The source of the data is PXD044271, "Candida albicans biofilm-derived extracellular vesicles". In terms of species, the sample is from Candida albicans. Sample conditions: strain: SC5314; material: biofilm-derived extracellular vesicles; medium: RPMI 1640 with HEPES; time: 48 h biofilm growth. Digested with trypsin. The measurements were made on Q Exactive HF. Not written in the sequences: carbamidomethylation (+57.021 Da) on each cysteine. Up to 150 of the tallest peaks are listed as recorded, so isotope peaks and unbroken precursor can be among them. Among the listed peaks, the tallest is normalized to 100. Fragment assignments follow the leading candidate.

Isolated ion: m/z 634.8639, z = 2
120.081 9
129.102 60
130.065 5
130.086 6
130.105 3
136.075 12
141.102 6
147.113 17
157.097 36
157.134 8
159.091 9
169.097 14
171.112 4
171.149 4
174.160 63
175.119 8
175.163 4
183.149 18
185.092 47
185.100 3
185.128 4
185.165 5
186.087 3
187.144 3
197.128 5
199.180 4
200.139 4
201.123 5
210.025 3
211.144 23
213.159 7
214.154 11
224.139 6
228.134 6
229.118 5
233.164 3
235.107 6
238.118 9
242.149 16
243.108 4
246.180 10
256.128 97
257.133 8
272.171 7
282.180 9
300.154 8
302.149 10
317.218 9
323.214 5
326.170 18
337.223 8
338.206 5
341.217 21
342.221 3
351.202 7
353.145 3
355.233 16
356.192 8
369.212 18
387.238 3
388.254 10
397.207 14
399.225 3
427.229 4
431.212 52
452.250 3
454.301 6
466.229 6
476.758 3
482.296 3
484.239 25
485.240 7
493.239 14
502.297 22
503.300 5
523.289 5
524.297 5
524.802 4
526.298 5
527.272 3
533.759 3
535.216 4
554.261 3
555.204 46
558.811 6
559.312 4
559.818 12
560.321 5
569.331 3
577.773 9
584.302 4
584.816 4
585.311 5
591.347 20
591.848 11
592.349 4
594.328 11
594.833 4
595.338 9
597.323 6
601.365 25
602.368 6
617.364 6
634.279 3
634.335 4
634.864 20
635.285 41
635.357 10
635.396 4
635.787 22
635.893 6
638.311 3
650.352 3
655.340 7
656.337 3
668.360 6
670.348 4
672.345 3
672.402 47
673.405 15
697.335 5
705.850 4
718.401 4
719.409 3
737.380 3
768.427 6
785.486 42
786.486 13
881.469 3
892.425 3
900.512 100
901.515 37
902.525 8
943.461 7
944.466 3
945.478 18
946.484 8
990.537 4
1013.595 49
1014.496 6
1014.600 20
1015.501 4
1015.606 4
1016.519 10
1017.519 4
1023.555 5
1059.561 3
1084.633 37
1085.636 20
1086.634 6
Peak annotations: {"147.113": "y1", "246.180": "y2", "317.218": "y3", "388.254": "y4", "502.297": "y5", "601.365": "y6", "672.402": "y7", "785.486": "y8", "900.512": "y9", "1013.595": "y10", "1084.633": "y11", "591.347": "y12 2+", "185.092": "b2", "256.128": "b3", "369.212": "b4", "484.239": "b5", "597.323": "b6", "668.360": "b7", "881.469": "b9", "129.102": "y1-H2O", "130.086": "y1-NH3", "238.118": "b3-H2O", "351.202": "b4-H2O", "466.229": "b5-H2O", "650.352": "b7-H2O", "157.097": "a2", "228.134": "a3", "341.217": "a4", "569.331": "a6", "634.864": "precursor 2+", "141.102": "internal PA-CO", "157.134": "internal AL-CO", "169.097": "internal PA", "171.112": "internal AV", "185.128": "internal AL", "186.087": "internal NA", "201.123": "internal LD-CO", "229.118": "internal LD", "242.149": "internal AAV", "282.180": "internal PAL", "300.154": "internal ALD", "356.192": "internal AVNA", "397.207": "internal PALD", "399.225": "internal DLAV", "130.105": "y1-H2O isotope", "257.133": "b3 isotope", "342.221": "a4 isotope", "485.240": "b5 isotope", "503.300": "y5 isotope", "591.848": "y12 2+ isotope", "592.349": "y12 2+ 2nd isotope", "602.368": "y6 isotope", "673.405": "y7 isotope", "786.486": "y8 isotope", "901.515": "y9 isotope", "902.525": "y9 2nd isotope", "1014.600": "y10 isotope", "1015.606": "y10 2nd isotope", "1085.636": "y11 isotope", "1086.634": "y11 2nd isotope"}
Peptide: SPALDLAVNAAVK (0.99)
Mods: none
Monoisotopic mass: 1267.7136 Da
Error: -0.3 ppm
From protein: Proteinase B (CAALFM_C703860WA, A0A1D8PRH0)
Precursor neutral mass: 1267.713 Da
Residues whose order the peaks leave open: none